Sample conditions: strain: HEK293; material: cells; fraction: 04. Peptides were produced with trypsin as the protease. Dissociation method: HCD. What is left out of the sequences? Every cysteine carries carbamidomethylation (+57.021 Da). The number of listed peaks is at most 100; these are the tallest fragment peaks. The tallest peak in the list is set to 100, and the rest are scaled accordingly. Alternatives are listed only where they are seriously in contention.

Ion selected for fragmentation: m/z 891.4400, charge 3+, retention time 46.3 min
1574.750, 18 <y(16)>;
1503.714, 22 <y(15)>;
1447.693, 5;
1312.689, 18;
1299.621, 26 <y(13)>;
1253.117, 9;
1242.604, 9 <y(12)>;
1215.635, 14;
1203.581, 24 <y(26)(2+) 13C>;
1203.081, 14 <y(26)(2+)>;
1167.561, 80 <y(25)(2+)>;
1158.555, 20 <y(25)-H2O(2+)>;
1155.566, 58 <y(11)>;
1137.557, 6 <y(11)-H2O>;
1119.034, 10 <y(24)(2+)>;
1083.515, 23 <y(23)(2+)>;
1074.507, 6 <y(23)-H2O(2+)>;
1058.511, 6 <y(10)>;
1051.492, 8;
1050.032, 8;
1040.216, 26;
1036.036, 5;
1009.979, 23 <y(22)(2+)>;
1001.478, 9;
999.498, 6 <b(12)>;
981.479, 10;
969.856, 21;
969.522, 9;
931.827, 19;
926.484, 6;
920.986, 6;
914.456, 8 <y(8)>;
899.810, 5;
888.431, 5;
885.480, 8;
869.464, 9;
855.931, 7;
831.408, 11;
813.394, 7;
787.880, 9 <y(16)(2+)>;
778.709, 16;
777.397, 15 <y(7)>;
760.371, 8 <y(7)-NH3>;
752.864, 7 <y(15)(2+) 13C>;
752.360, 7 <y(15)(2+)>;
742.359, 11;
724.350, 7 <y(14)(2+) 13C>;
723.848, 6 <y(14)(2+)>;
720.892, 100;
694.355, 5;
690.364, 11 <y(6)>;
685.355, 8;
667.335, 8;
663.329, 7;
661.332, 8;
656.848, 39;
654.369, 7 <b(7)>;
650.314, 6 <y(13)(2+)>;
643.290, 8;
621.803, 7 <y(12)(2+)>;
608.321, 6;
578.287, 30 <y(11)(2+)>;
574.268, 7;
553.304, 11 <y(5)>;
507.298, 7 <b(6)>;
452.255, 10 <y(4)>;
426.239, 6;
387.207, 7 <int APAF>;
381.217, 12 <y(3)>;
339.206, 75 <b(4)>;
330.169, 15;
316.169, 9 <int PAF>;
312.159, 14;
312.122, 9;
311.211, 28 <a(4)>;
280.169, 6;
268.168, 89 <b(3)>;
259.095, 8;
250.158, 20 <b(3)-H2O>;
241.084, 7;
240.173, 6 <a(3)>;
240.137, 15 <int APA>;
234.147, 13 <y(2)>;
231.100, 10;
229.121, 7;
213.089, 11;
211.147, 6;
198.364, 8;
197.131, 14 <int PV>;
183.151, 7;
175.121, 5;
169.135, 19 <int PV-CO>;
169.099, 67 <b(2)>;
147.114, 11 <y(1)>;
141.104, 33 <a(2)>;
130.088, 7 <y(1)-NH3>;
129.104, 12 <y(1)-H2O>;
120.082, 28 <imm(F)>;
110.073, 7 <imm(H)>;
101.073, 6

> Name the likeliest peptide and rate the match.
APVAPAFGGGSSVAGFGSPGSHSHTAFSK (prob. 99%)

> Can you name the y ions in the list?
y1, y2, y3, y4, y5, y6, y7, y8, y10, y11, y12, y13, y14, y15, y16, y22, y23, y24, y25 and y26.

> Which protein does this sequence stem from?
Nucleoporin NUP42 (NUP42, O15504), residues 330 to 358.